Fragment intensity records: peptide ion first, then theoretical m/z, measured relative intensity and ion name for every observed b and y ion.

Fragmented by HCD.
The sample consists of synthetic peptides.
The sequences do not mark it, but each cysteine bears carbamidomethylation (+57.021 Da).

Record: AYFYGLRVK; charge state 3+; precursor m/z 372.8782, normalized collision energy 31
	572.3879 999 "y5"
	735.4512 599 "y6"
	368.2292 120 "y6++"
	882.5196 70 "y7"
	515.3664 60 "y4"
	235.1077 50 "b2"
	441.7634 50 "y7++"
	147.1128 40 "y1"
	402.2823 40 "y3"
	286.6976 30 "y5++"
	246.1812 20 "y2"

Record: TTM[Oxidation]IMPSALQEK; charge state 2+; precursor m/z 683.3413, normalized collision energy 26
	772.4199 999 "y7"
	903.4604 460 "y8"
	463.2221 250 "b4"
	1016.5445 250 "y9"
	350.1380 190 "b3"
	582.2936 150 "y10++"
	594.2626 100 "b5"
	1163.5798 80 "y10"
	203.1026 40 "b2"
	632.8174 40 "y11++"
	404.2140 30 "y3"
	517.2980 30 "y4"
	675.3672 30 "y6"
	276.1554 20 "y2"
	588.3351 20 "y5"
	147.1128 10 "y1"

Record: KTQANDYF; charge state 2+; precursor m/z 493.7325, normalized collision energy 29
	658.3155 999 "b6"
	166.0863 989 "y1"
	821.3788 549 "b7"
	329.1496 100 "y2"
	329.6614 90 "b6++"
	358.2085 80 "b3"
	429.2456 60 "b4"
	543.2885 60 "b5"
	230.1499 20 "b2"
	272.1479 10 "b5++"